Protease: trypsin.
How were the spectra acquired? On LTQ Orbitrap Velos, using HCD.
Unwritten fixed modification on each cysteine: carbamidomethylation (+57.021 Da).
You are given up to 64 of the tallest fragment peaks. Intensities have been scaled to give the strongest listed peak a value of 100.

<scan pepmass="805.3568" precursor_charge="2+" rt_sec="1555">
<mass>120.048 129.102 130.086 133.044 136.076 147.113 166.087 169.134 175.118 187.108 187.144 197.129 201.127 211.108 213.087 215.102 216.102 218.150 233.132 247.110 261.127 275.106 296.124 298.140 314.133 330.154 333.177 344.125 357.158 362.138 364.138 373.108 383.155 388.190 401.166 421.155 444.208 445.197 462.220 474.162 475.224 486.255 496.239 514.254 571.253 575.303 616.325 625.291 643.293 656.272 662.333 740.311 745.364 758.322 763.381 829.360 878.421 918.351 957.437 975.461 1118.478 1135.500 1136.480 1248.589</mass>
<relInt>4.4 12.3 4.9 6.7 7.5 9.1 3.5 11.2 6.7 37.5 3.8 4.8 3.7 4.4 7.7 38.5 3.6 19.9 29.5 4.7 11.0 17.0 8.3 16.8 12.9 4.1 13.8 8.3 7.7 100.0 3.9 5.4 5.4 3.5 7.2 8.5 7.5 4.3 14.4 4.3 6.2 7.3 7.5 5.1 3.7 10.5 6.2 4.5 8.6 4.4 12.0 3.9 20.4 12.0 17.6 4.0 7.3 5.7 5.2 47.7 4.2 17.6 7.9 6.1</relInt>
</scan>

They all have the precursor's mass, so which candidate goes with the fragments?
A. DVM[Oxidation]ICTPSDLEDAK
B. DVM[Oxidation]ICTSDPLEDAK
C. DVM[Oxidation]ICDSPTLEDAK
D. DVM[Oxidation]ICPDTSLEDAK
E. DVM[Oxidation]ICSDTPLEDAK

The answer is D.

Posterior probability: 0.99
What each peak is:
y1-H2O 129.10
y1-NH3 130.09
C(cam) immonium 133.04
y1 147.11
a2 187.11
int PD 213.09
b2 215.10
y2 218.15
int M[Oxidation]I-CO 233.13
int VM[Oxidation] 247.11
int M[Oxidation]I 261.13
int PDT-H2O 296.12
b3-CH4SO 298.14
int PDT 314.13
y3 333.18
b3-H2O 344.13
b3 362.14
int PDTS 401.17
int M[Oxidation]IC 421.16
y4-H2O 444.21
y4-NH3 445.20
y4 462.22
int CPDT 474.16
b4 475.22
int PDTSL 514.25
b5-CH4SO 571.25
y5 575.30
int PDTSLE 643.29
y6 662.33
y7-H2O 745.36
y7 763.38
y8 878.42
y9 975.46
y10-NH3 1118.48
y10 1135.50
y11 1248.59